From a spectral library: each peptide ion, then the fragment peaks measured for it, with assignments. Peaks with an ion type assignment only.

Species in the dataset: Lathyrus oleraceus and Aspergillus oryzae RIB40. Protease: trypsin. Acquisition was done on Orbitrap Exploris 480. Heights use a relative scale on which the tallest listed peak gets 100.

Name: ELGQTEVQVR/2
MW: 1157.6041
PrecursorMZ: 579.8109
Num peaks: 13
158.092 17 y_1-NH3
175.119 89 y_1
215.139 67 a_2
225.122 27 b_2-H2O
243.133 15 b_2
402.249 17 y_3
421.225 21 y_7-H2O 2+
450.232 15 y_8-NH3 2+
501.316 23 y_4
630.356 47 y_5
731.405 89 y_6
859.466 16 y_7
916.495 100 y_8
Posterior probability: 0.99